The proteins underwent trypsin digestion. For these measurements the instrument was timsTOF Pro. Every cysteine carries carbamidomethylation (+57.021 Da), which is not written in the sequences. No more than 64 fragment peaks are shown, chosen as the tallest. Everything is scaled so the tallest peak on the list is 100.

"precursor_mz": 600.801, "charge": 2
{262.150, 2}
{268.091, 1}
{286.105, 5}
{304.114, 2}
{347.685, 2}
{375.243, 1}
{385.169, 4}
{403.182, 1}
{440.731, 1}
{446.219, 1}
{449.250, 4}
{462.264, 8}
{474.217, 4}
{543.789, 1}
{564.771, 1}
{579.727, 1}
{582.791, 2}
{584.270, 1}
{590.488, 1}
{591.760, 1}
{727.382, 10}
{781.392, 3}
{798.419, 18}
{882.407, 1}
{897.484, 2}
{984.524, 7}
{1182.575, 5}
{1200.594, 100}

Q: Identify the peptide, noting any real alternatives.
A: DTSVAQHSISR
Probability correct: 0.99

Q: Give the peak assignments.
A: 262.150 is y2 | 286.105 is b3-H2O | 304.114 is b3 | 385.169 is b4-H2O | 403.182 is b4 | 440.731 is y8-NH3²⁺ | 449.250 is y8²⁺ | 462.264 is y4 | 474.217 is b5 | 584.270 is b6-H2O | 727.382 is y6 | 781.392 is y7-NH3 | 798.419 is y7 | 897.484 is y8 | 984.524 is y9 | 1200.594 is prec